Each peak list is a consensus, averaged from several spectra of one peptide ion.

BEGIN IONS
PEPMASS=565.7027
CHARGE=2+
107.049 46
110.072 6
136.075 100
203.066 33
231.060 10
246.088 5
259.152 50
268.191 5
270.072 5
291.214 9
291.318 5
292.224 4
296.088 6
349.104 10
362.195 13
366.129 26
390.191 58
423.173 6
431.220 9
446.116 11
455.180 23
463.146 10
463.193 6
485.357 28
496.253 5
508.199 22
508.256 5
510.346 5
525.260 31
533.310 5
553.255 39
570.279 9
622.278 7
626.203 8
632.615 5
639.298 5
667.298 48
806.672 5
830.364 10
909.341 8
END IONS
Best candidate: (itraq4)-NMYNYS(ph)D
Confidence: 99%
Modifications: an iTRAQ 4-plex tag on the N-terminus and phosphorylation on S6
Intensity explained: 59%
Bond coverage: 5 of 6
Peak assignments:
* 136.075 = imm(Y)
* 390.191 = b(2)
* 259.152 = b(1)
* 667.298 = b(4)
* 553.255 = b(3)
* 203.066 = y(2)-H3PO4
* 525.260 = a(3)
* 366.129 = y(3)-H3PO4
* 362.195 = a(2)
* 830.364 = b(5)
* 639.298 = a(4)

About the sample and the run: Sampled organism(s): Plasmodium falciparum. Ions fragmented via HCD.